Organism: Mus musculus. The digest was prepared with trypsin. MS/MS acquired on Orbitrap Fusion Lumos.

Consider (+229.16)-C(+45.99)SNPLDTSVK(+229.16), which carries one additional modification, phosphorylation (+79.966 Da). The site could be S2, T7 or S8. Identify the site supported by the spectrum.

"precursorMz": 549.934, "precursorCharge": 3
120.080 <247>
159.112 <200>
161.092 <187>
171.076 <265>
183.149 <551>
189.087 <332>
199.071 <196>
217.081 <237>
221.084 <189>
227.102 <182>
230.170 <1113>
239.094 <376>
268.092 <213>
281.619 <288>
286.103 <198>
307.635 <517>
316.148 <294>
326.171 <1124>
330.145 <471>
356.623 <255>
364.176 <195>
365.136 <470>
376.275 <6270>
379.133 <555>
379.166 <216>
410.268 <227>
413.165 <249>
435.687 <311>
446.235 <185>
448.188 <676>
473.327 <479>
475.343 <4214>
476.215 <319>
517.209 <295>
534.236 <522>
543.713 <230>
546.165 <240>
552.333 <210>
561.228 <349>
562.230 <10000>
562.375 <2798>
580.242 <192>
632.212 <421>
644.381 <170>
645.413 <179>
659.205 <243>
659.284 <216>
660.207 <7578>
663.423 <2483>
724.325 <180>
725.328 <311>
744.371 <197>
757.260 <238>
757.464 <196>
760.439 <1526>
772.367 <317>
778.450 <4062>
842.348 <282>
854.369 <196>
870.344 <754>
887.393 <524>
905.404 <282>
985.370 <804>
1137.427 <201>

Modified at S2: (+229.16)-C(+45.99)S(+79.97)NPLDTSVK(+229.16). Checked against b3 at 660.207, y4 at 663.423 and y5 at 778.450: S2 fits, no fit for T7. Ion(s) y3 at 562.375, b3 at 660.207 and y5 at 778.450: match for S2, no match for S8.

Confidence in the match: 0.99
Peak annotations:
| m/z | ion |
|---|---|
| 161.092 | TS-CO internal |
| 171.076 | TS-H2O internal |
| 189.087 | TS internal |
| 199.071 | DT-H2O internal |
| 217.081 | DT internal |
| 230.170 | tag ion |
| 326.171 | PLD internal |
| 376.275 | y1 |
| 379.166 | b1 |
| 448.188 | b2-H3PO4 |
| 475.343 | y2 |
| 546.165 | b2 |
| 562.230 | b3-H3PO4 |
| 562.375 | y3 |
| 632.212 | a3 |
| 645.413 | y4-H2O |
| 659.284 | b4-H3PO4 |
| 660.207 | b3 |
| 663.423 | y4 |
| 757.260 | b4 |
| 760.439 | y5-H2O |
| 772.367 | b5-H3PO4 |
| 778.450 | y5 |
| 842.348 | a5 |
| 870.344 | b5 |
| 887.393 | b6-H3PO4 |
| 985.370 | b6 |